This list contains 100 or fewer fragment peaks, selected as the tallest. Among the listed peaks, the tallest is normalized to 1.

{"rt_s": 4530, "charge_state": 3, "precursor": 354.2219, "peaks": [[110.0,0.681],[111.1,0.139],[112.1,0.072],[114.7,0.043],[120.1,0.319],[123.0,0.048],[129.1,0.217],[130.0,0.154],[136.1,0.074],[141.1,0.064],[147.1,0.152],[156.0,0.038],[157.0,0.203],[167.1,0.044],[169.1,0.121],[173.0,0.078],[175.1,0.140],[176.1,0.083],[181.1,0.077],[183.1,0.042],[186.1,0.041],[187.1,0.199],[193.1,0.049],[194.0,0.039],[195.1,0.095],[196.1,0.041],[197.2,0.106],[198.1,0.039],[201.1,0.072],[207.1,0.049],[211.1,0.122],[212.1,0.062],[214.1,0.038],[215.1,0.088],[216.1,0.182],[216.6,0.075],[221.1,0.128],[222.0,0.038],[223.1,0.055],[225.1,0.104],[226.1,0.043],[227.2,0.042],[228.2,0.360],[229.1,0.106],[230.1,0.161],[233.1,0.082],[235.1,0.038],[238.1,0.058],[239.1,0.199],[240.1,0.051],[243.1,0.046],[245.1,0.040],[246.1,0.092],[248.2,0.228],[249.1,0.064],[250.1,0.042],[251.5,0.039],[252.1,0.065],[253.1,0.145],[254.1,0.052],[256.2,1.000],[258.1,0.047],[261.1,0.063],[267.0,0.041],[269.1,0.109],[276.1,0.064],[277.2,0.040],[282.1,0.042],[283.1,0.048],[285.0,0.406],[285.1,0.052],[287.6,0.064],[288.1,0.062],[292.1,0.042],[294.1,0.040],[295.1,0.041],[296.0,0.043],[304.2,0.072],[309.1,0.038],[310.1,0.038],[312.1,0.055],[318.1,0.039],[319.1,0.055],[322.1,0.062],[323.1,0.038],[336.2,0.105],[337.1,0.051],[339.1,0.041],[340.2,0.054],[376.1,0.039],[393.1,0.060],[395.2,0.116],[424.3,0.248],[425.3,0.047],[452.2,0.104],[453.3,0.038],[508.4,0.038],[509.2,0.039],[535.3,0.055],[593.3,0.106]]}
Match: RVPVTLFTK
Confidence in the match: very high
Modifications: none
Calculated mass: 1059.6441 Da
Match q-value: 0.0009
Protein: Uroporphyrinogen decarboxylase (hemE, Q8X6X5)
Protein's organism: Escherichia coli
Order not shown by the fragments: R1-V2, P3-V4, T5-L6
Marked peaks: 147.1 is y1, 248.2 is y2, 395.2 is y3, 256.2 is b2, 452.2 is b4, 230.1 is y2-H2O, 239.1 is b2-NH3, 336.2 is b3-NH3, 228.2 is a2, 129.1 is a1 or y1-H2O, 120.1 is F immonium, 453.3 is b4 iso1

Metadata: Taxon: Escherichia coli. Experimental condition: material: cells. The protein sample was treated with trypsin for digestion. Instrument of acquisition: Orbitrap Fusion Lumos. Fragment tolerance: 0.5 m/z.